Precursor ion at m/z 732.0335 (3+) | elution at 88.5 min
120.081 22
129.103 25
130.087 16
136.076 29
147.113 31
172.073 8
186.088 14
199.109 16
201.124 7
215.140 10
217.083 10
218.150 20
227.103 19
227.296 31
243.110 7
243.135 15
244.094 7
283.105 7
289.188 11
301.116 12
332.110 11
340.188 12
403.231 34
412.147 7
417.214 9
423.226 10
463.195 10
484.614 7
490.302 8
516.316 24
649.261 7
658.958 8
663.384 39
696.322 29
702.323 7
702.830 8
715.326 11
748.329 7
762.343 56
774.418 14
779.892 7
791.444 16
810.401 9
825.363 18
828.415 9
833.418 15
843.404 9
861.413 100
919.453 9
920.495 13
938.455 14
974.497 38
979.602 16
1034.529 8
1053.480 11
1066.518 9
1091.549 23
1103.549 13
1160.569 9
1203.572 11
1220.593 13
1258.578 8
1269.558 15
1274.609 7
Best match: LGEHN(-nh3)IDVLEGNEQFINAAK
Certainty: 0.65
Neutral mass: 2193.079 Da
Peak assignments: Imm-F = 120.081 | y1-H2O+ = 129.103 | y1-NH3+ = 130.087 | y1+ = 147.113 | internal-GN = 172.073 | internal-NA = 186.088 | y2-NH3+ = 201.124 | internal-LE-CO = 215.140 | y2+ = 218.150 | internal-LE = 243.135 | internal-NE = 244.094 | internal-EGN-H2O = 283.105 | y3+ = 289.188 | internal-EGN = 301.116 | y4+ = 403.231 | internal-HN(-nh3)ID = 463.195 | y5+ = 516.316 | y6+ = 663.384 | b13++ = 702.323 | b13++ iso1 = 702.830 | b7+ = 762.343 | y7-NH3+ = 774.418 | y7+ = 791.444 | a8+ = 833.418 | b8-H2O+ = 843.404 | b8+ = 861.413 | y8+ = 920.495 | b9+ = 974.497 | y9+ = 1034.529 | y10+ = 1091.549 | b10+ = 1103.549 | b11+ = 1160.569 | y11-NH3+ = 1203.572 | y11+ = 1220.593 | b12+ = 1274.609

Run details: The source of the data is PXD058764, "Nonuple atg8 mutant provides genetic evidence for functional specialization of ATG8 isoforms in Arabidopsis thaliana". This one is from Arabidopsis thaliana. Experimental condition: strain: Col-0; material: seedlings, 7-day-old; extract: streptavidin pull-down of biotinylated proteins, on-bead trypsin digest. The enzyme used for digestion was trypsin. The mass spectrometer used was Orbitrap Exploris 480, with HCD as the fragmentation method.